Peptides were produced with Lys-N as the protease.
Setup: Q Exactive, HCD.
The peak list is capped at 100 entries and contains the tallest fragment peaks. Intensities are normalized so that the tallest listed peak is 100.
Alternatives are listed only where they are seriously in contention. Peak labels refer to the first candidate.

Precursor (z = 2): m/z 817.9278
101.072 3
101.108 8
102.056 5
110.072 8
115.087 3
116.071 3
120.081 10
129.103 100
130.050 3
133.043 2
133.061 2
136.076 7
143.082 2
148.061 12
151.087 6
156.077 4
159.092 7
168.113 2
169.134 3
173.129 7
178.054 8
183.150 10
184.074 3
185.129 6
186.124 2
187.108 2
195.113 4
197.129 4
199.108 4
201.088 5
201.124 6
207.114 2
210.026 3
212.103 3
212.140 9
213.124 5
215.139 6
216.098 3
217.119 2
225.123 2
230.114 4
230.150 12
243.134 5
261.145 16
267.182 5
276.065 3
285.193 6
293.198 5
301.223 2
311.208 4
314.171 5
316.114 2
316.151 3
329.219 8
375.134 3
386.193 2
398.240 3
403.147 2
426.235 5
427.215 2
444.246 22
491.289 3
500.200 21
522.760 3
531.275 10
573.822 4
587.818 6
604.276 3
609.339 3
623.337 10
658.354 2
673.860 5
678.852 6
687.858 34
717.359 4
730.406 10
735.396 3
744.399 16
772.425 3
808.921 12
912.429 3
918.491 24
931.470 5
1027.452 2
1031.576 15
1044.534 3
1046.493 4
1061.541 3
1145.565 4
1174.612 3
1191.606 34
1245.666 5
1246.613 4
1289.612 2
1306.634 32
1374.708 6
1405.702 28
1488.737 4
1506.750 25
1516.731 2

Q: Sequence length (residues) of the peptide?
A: The peptide is 14 residues long.

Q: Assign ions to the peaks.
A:
148.061  y1 +E
261.145  y2 +L
730.406  y6
918.491  y8 +TS
1031.576  y9 +L
1191.606  y10 +C(+57.02)
1306.634  y11 +D
1405.702  y12 +V
1506.750  y13 +T
230.150  b2 +KT
329.219  b3 +V
444.246  b4 +D
604.276  b5 +C(+57.02)
717.359  b6 +L
1061.541  b9 +TSR
531.275  b9^2
587.818  b10^2 +I
1245.666  b11 +A
623.337  b11^2
1374.708  b12 +E
687.858  b12^2
744.399  b13^2 +L
130.050  y1-H2O
243.134  y2-H2O
1289.612  y11-NH3
1488.737  y13-H2O
212.140  b2-H2O
213.124  b2-NH3
311.208  b3-H2O
426.235  b4-H2O
427.215  b4-NH3
522.760  b9-NH3^2
678.852  b12-H2O^2
735.396  b13-H2O^2
101.108  a1
301.223  a3
808.921  p-H2O^2
173.129  int(TV-CO)
185.129  int(IA)
197.129  int(LT-H2O)
201.088  int(AE)
201.124  int(TV)
215.139  int(LT)
276.065  int(DC(+57.02))
314.171  int(IAE)
316.151  int(TVD)
375.134  int(VDC(+57.02))
102.056  imm(E)
133.043  imm(C(cam))

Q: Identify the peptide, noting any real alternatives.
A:
  KTVDC(+57.02)LTSRIAELE: high